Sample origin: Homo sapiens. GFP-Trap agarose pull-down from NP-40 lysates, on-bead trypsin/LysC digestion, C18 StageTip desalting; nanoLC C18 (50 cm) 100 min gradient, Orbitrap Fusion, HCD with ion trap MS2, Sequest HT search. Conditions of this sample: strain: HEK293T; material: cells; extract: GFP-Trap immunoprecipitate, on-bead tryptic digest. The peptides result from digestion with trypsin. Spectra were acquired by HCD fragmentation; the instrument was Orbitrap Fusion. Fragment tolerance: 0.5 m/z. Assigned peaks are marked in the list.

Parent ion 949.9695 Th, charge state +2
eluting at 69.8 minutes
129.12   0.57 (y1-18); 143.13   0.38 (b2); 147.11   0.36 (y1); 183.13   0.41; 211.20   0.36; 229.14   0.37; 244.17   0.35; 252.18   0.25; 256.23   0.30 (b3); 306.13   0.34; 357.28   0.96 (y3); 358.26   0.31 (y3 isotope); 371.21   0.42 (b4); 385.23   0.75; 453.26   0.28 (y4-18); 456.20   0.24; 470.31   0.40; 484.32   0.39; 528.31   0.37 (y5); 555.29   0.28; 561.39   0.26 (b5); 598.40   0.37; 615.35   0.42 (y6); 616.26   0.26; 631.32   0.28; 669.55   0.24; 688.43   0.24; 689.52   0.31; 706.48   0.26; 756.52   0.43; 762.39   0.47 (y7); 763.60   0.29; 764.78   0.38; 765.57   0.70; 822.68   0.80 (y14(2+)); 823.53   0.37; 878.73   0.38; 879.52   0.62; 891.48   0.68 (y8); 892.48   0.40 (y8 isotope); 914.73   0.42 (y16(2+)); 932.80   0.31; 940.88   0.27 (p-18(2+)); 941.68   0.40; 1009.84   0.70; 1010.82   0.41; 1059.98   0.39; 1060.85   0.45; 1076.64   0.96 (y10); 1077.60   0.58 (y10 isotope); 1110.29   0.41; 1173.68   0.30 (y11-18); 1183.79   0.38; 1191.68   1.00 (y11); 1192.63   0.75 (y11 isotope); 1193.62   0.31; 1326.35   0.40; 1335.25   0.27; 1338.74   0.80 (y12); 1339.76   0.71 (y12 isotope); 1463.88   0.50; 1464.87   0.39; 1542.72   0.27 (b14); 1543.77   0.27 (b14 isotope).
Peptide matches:
1) AAIDW(kyn)FDGKEFSGNPIK 90%
Modified residues: oxidation to kynurenine on W5; Theoretical neutral mass: 1897.9210 Da; Precursor mass error: +1.8 ppm; Share of listed intensity explained: 48%; Bonds covered: 13 of 16; Precursor neutral mass: 1897.924 Da; Residues whose order the peaks leave open: G8-K9, G13-N14, P15-I16